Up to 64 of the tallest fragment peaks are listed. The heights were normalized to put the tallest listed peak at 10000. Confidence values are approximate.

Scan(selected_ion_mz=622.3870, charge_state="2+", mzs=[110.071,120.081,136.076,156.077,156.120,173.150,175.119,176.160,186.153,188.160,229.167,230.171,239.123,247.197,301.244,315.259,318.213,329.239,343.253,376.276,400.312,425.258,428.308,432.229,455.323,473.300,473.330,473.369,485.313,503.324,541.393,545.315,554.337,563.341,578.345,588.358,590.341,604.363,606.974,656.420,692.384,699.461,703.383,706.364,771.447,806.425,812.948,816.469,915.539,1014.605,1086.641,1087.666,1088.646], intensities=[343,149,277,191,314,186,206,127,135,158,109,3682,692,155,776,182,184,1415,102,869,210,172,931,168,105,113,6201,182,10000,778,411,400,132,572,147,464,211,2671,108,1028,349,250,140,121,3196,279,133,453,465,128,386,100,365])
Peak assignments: {"y1 +K[TMT6plex]": 376.276, "y2 +P": 473.330, "y3 +D": 588.358, "y4 +D": 703.383, "y5 +I": 816.469, "y6 +V": 915.539, "b1 +[TMT6plex]-V": 329.239, "b2 +V": 428.308, "b3 +I": 541.393, "b4 +D": 656.420, "b5 +D": 771.447, "y2-H2O": 455.323, "a1": 301.244, "a2": 400.312, "tag ion": 230.171}
Suggested sequence: [TMT6plex]-VVIDDPK[TMT6plex]
Certainty: 80%
Other possibilities: [TMT6plex]-VVLDDPK[TMT6plex], probability 20%

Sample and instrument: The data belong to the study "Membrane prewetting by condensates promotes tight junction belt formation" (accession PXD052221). The origin of the sample is Canis lupus familiaris. Sample details: strain: MDCK-II. Protease: trypsin. Tandem mass spectra were obtained on Orbitrap Fusion Lumos.